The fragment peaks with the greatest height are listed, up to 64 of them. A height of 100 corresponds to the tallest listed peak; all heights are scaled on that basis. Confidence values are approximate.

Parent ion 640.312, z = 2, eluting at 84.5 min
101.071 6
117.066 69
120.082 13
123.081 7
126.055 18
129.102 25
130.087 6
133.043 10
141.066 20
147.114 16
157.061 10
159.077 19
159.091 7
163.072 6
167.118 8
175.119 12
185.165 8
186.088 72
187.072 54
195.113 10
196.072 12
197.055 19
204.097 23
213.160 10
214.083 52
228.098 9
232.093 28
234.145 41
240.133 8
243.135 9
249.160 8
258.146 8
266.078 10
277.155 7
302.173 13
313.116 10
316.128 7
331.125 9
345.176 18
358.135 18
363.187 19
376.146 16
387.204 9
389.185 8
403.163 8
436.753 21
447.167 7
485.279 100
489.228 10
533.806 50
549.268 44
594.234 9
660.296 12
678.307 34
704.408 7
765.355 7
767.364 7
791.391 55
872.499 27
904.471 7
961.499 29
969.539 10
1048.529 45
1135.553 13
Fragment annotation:
a1: 117.066
y6: 791.391
b2-H2O: 214.083
y9: 1048.529
y4: 549.268
y2: 234.145
y5: 678.307
y8: 961.499
b2: 232.093
y1-H2O: 129.102
a2: 204.097
y3: 363.187
b4-H2O: 358.135
y3-H2O: 345.176
b4: 376.146
y1: 147.114
y10: 1135.553
y5-H2O: 660.296
b5: 489.228
int LE: 243.135
int SGL: 258.146
int WES: 403.163
int SGL-H2O: 240.133
y7: 904.471
int EW: 316.128
immonium W: 159.091
y1-NH3: 130.087
Candidates, best first: {"(cam)-SSSGLLEWESK": "very likely"}
Molecular formula: C55H86N14O21 | Calculated monoisotopic mass: 1278.6092 Da | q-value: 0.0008 | Taxon: Homo sapiens | Neutral mass: 1278.609 Da | Order not fixed by the main ion series: none

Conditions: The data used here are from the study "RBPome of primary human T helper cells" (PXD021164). Material from Homo sapiens was analysed. Recorded for this sample: material: induced regulatory CD4+ T cells; treatment: UV crosslinking; extract: oligo-dT RNA interactome capture eluate, RNase treated. Proteolysis: trypsin. The spectra come from Q Exactive HF, and fragmentation was by HCD.